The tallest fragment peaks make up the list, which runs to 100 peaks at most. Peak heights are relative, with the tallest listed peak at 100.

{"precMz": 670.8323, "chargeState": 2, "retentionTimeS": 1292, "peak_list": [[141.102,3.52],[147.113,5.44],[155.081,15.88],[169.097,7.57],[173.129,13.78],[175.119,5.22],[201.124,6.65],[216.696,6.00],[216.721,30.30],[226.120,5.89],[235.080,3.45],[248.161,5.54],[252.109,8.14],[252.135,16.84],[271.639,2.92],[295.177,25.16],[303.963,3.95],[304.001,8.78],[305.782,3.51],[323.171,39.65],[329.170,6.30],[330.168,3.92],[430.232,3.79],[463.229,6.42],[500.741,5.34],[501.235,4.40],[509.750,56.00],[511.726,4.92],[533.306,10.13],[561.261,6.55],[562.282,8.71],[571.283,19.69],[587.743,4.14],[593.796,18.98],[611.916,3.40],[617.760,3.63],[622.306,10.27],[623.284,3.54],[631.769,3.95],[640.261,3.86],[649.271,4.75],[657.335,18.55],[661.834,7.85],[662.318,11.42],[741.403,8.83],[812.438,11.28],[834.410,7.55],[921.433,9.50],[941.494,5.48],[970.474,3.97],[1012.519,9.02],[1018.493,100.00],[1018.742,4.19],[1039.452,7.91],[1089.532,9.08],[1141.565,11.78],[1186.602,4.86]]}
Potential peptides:
1. PGPAPSGTNVGSSGR: 0.99
Modifications: none; Elemental formula: C54H89N19O21; Monoisotopic mass: 1339.6480 Da; Share of listed intensity explained: 57%; Cleavages seen: 8 of 14; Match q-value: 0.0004; Protein match: SEC61 translocon subunit beta (SEC61B, A0ABI0NPR5); Protein's organism: Bos taurus; Precursor neutral mass: 1339.650 Da; Residues whose order the peaks leave open: G7-V10, G11-G14
Peak identities: internal PA-CO at 141.10, b2+ at 155.08, internal PA at 169.10, y1+ at 175.12, internal GPA at 226.12, b3+ at 252.14, a4+ at 295.18, b4+ at 323.17, y5+ at 463.23, y11-H2O++ at 500.74, y11-NH3++ at 501.24, y11++ at 509.75, y13++ at 593.80, y14++ at 622.31, prec-H2O++ at 661.83, prec-NH3++ at 662.32, y9+ at 834.41, y10+ at 921.43, y11+ at 1018.49, y12+ at 1089.53

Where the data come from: Sample species: Bos taurus. Sample conditions: material: testes parenchyma. Digest: trypsin. Fragmentation: HCD; instrument: Q Exactive.